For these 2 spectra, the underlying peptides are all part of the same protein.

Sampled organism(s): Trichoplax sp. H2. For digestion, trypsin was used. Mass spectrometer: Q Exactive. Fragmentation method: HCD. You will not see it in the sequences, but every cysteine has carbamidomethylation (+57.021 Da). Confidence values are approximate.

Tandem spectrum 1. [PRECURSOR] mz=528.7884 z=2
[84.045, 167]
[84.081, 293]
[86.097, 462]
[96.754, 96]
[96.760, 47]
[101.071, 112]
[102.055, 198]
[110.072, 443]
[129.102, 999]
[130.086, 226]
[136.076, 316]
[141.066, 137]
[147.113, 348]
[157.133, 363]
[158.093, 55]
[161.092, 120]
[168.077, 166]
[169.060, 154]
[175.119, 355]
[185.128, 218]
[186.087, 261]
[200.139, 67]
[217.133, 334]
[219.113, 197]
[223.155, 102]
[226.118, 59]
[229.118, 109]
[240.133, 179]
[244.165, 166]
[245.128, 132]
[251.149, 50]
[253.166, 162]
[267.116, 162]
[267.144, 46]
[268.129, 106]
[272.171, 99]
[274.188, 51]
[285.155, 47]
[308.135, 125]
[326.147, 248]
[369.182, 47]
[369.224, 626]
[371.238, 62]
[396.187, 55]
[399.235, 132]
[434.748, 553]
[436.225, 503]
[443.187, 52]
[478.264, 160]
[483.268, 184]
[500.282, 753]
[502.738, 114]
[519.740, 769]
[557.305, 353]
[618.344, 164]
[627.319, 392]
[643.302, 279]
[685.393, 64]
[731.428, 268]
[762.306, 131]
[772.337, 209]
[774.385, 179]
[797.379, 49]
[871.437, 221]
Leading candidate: TSHIEQTIK
Match probability: 0.99
Other contenders: none
Annotated peaks: 129.10 y1-H2O, 434.75 y7++, 86.10 immonium L/I, 110.07 immonium H, 147.11 y1, 84.08 immonium K-NH3, 731.43 y6, 326.15 b3, 130.09 y1-NH3, 102.06 immonium E, 84.05 immonium E-H2O, 618.34 y5, 478.26 y8++, 308.14 b3-H2O, 161.09 a2, 101.07 immonium Q, 797.38 b7
Further peaks fit a co-eluting peptide: QGVECNPPR, charge 2, m/z 528.75; its peaks: 175.12 y1, 186.09 b2, 272.17 y2, 285.16 b3, 369.22 y3, 483.27 y4, 643.30 y5, 772.34 y6

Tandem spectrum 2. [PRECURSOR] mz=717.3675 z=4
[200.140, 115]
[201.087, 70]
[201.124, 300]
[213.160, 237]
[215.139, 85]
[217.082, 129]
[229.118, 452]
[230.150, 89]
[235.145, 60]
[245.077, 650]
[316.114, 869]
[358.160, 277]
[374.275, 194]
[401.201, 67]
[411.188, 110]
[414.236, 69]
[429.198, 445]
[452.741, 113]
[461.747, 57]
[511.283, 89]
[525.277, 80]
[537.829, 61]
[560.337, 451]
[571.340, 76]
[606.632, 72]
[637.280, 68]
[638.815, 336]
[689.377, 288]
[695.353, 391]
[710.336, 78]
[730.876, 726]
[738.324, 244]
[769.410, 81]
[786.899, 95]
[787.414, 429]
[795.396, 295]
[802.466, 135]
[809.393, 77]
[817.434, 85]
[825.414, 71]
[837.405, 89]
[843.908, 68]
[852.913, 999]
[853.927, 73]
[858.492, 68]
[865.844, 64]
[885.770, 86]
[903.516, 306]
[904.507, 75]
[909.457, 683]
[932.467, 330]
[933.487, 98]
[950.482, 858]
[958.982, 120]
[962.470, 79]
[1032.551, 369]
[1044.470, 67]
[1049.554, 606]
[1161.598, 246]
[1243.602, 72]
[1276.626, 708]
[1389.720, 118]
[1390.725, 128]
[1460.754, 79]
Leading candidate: VLTKEDTYVIDEAIDEETLEGEKVK
Match probability: 0.99
Other contenders: none
Annotated peaks: 852.91 y15++, 316.11 int(DEA), 950.48 b8, 730.88 y13++, 1276.63 y11, 909.46 y16++, 245.08 int(ED), 1049.55 b9, 229.12 int(ID), 560.34 y5, 429.20 int(IDEA), 787.41 b7, 695.35 y12++, 1032.55 y9, 638.82 y11++, 932.47 b8-H2O, 903.52 y8, 201.12 int(ID-CO), 795.40 y14++, 689.38 y6, 358.16 int(IDE), 1161.60 y10, 213.16 b2, 374.28 y3, 802.47 y7, 217.08 int(DT), 1390.73 y12 isotope, 958.98 y17++, 1389.72 y12, 786.90 b14-H2O++, 230.15 int(TK), 215.14 int(LT), 769.41 b7-H2O, 525.28 b9++, 1460.75 y13, 571.34 b5, 606.63 y16+++, 201.09 int(EA), 414.24 int(GEKV), 843.91 y15-H2O++, 401.20 int(TLEG)

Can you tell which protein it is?
Cytosolic fatty-acid binding proteins domain-containing protein (TRIADDRAFT_64165, B3S4H2, Trichoplax adhaerens).

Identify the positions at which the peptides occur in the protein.
TSHIEQTIK (42-50), VLTKEDTYVIDEAIDEETLEGEKVK (65-89).

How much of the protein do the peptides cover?
Together they cover 34 out of 141 residues (24%).